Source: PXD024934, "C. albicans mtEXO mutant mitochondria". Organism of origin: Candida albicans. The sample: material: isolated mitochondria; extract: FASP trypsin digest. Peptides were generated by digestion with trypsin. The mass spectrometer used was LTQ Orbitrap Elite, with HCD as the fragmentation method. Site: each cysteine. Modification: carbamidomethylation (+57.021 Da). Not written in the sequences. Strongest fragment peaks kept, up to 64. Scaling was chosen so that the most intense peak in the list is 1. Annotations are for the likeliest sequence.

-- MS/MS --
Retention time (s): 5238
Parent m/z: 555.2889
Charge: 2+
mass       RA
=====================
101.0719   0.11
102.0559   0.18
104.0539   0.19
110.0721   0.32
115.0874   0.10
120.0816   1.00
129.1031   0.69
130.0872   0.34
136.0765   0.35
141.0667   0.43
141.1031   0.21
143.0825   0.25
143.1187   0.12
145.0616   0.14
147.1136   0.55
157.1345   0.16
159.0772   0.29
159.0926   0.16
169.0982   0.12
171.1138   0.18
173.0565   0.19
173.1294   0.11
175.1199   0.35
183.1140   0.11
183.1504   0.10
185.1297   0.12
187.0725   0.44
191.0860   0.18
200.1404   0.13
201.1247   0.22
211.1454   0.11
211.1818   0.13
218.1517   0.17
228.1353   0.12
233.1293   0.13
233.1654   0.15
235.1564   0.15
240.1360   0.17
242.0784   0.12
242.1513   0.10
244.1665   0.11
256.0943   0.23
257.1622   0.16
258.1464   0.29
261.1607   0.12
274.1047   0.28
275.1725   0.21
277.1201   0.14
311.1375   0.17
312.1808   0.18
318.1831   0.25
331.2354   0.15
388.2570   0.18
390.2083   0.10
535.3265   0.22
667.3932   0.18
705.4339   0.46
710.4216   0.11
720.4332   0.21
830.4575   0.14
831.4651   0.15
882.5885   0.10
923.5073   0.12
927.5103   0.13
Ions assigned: [(147.1136, "y1 +K"), (275.1725, "y2 +Q"), (388.2570, "y3 +L"), (535.3265, "y4 +F"), (705.4339, "y6 +GL"), (923.5073, "y8 +SM"), (187.0725, "b2 +AD"), (274.1047, "b3 +S"), (129.1031, "y1-H2O"), (130.0872, "y1-NH3"), (257.1622, "y2-H2O"), (258.1464, "y2-NH3"), (256.0943, "b3-H2O"), (159.0772, "a2"), (318.1831, "internal GLF"), (101.0719, "Q immonium"), (104.0539, "M immonium"), (120.0816, "F immonium")]
Shortlist:
  ADSMGLFLQK, probability 99%
Elemental formula: C49H80N12O15S; Matched intensity: 44%; Bond coverage: 7 of 9; Protein: Squalene synthase ERG9 (ERG9, A0A1D8PI71); Position in protein: 212-221; Neutral mass: 1108.563 Da